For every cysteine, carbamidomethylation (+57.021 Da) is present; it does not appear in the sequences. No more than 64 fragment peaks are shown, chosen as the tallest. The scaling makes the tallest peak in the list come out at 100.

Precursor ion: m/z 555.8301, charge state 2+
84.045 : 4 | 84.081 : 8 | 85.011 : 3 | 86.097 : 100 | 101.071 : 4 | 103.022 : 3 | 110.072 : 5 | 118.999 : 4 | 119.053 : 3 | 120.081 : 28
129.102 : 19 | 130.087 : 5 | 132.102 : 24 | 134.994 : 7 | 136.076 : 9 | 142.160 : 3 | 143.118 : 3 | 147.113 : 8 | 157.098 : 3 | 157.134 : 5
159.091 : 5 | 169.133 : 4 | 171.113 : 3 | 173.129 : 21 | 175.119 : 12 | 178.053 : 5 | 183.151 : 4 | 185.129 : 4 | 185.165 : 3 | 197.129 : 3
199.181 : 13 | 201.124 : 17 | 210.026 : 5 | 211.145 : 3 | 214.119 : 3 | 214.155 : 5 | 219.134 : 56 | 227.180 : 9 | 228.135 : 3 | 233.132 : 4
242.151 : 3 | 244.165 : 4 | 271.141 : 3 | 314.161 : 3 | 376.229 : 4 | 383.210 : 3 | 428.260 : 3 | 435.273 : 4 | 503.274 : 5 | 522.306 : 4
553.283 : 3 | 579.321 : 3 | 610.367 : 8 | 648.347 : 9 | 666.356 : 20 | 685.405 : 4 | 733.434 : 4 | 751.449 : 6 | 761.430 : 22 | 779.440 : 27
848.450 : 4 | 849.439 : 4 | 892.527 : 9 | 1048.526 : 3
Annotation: 132.102 (y1 +L), 219.134 (y2 +S), 227.180 (b2 +LI), 435.273 (b4 +AH), 522.306 (b5 +S), 579.321 (b6 +G), 666.356 (b7 +S), 779.440 (b8 +L), 892.527 (b9 +I), 201.124 (y2-H2O), 648.347 (b7-H2O), 761.430 (b8-H2O), 199.181 (a2), 751.449 (a8), 157.134 (int(IA-CO)), 185.129 (int(IA)), 86.097 (imm(L/I)), 110.072 (imm(H))
Assignment: LIAHSGSLISL
Est. probability: 99%
Alternative assignments: none close
Chemical formula: C50H87N13O15 | Theoretical neutral mass: 1109.6445 Da | Intensity explained: 57% | Cleavages seen: 8 of 10 | Protein's organism: Saccharomyces cerevisiae | Observed mass: 1109.646 Da | Residues whose order the peaks leave open: A3-H4

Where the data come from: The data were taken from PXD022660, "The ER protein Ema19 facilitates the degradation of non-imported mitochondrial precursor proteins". Species in the dataset: Chlamydomonas reinhardtii and Saccharomyces cerevisiae. The proteins underwent trypsin digestion. Instrument for these spectra: Q Exactive HF. Note that fragments of known charge are reported as if singly charged.